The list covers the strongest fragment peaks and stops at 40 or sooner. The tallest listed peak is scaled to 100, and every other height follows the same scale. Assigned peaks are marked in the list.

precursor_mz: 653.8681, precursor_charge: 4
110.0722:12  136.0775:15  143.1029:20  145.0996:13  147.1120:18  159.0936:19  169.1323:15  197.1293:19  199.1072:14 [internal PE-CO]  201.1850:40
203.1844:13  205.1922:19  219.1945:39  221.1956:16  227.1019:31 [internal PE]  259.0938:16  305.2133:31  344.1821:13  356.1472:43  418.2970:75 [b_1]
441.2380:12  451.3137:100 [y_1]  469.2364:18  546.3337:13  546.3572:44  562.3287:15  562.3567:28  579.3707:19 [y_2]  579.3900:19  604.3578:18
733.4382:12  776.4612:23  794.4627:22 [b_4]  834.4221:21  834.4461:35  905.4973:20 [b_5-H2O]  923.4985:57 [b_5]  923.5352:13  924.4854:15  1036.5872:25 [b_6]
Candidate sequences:
  (itraq8)-LQFTELLPEEIESSLQK(itraq8) [90%]
Modified residues: an iTRAQ 8-plex tag on the N-terminus and an iTRAQ 8-plex tag on K17; Theoretical neutral mass: 2611.4570 Da; Mass error: -5.2 ppm; Explained intensity: 36%; Bond coverage: 6 of 16; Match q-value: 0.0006; Species: Felis catus; Measured neutral mass: 2611.443 Da; Order not shown by the fragments: Q2-T4, L7-L15

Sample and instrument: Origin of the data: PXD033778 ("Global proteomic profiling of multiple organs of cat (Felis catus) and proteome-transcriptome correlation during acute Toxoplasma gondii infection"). Taxon: Felis catus. Sample details: time: 7 days post-infection. Proteins were digested with trypsin. The data come from TripleTOF 5600.